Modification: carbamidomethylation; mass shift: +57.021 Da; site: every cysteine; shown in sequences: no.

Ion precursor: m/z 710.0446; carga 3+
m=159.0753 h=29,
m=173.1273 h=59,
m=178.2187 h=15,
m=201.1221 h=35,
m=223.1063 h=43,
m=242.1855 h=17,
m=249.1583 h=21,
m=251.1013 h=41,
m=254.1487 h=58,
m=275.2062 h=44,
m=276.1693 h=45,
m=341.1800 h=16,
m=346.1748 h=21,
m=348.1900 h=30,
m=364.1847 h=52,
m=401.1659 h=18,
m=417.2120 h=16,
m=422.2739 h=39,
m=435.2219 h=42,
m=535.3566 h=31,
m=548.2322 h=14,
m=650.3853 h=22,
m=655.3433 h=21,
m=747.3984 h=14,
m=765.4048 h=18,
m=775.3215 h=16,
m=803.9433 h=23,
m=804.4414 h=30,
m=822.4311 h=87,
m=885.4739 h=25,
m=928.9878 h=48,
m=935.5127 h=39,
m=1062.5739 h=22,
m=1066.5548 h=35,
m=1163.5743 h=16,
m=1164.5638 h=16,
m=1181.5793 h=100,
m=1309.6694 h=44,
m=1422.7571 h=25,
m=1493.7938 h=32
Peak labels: y2 (275.2062), y3 (422.2739), y4 (535.3566), y5 (650.3853), y6 (765.4048), y7 (822.4311), y8 (935.5127), y9 (1066.5548), y10 (1181.5793), y11 (1309.6694), y11 2+ (655.3433), y12 (1422.7571), y13 (1493.7938), y13 2+ (747.3984), y14 2+ (803.9433), y15 2+ (885.4739), y16 2+ (928.9878), b2 (159.0753), b10 (1062.5739), y10-H2O (1163.5743), y10-NH3 (1164.5638), b3-H2O (254.1487), b4-H2O (341.1800), internal-SL-CO (173.1273), internal-SL (201.1221), internal-SY-CO (223.1063), internal-LK (242.1855), internal-SY (251.1013), internal-FK (276.1693), internal-LSY-H2O (346.1748), internal-YLA (348.1900), internal-LSY (364.1847), internal-LGDD (401.1659), internal-SYLA (435.2219), y14 2+ isotope (804.4414)
Proposed peptide: ASLSYLALKDMLGDDLFKK - very strong, 99%
Mass error: -7.8 ppm | Backbone bonds with an ion: 16 of 18 | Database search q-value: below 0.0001 | Protein match: Aminopeptidase N-like protein peptidase family M1 (Fjoh_4868, A5FA98) | Location: 475-493 | Measured neutral mass: 2127.112 Da | Stretches of unproven order: A1-S2

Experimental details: The material is from Flavobacterium johnsoniae UW101. Sample conditions: strain: UW101; material: soluble fraction; extract: SDS-PAGE gel bands, trypsin digest. Proteolysis: trypsin. Acquisition instrument: Orbitrap Fusion Lumos.